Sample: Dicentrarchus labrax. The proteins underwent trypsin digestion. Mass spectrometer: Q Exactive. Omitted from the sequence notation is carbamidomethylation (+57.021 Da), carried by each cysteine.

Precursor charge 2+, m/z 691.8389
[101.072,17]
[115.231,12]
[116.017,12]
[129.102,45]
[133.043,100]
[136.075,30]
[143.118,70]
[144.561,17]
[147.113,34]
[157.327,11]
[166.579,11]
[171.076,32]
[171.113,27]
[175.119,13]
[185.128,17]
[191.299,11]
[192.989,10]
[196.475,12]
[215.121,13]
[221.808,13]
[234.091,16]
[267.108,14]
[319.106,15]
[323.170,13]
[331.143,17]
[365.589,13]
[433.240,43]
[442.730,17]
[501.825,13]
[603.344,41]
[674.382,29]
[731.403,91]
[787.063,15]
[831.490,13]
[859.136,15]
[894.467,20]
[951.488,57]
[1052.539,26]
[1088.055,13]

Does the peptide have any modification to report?
No, none.

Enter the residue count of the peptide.
It contains 14 residues.

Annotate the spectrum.
* 147.113 = y1 +K
* 433.240 = y4 +NTA
* 603.344 = y6 +AV
* 674.382 = y7 +A
* 731.403 = y8 +G
* 894.467 = y9 +Y
* 951.488 = y10 +G
* 1052.539 = y11 +T
* 171.113 = b2 +GI
* 331.143 = b3 +C
* 129.102 = y1-H2O
* 143.118 = a2
* 319.106 = int(CTG)
* 133.043 = immonium C(cam)
* 136.075 = immonium Y

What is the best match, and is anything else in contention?
1) GICTGYGAAVNTAK - secure, 99%

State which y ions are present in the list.
y1, y4, y6, y7, y8, y9, y10 and y11.

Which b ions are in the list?
b2 and b3.

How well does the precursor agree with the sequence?
m/z calculated: 691.8403. Resulting error: -2.0 ppm.

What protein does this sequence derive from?
Enoyl reductase (ER) domain-containing protein (LOC127357745, A0A8P4GNS5), residues 221 to 234.